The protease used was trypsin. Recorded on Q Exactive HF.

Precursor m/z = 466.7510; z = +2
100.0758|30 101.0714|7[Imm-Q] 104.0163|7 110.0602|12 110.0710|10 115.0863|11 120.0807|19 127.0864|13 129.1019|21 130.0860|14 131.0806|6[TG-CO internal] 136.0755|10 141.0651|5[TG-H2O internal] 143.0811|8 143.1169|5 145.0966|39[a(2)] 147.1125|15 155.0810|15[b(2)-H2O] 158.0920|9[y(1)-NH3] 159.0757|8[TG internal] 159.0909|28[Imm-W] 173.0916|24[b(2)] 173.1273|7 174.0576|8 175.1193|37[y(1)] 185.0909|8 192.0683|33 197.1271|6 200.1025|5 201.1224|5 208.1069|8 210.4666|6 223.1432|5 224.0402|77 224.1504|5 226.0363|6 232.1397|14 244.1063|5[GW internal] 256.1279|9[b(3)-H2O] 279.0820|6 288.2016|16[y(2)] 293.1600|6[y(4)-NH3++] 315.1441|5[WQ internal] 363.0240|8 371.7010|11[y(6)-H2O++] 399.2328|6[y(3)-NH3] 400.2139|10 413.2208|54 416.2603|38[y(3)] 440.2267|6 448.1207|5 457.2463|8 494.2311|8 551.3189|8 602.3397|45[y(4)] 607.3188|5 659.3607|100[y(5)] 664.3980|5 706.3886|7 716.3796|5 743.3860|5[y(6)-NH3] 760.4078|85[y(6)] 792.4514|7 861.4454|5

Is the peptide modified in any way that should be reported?
No.

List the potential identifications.
ATTGWQLR
ID confidence: 98%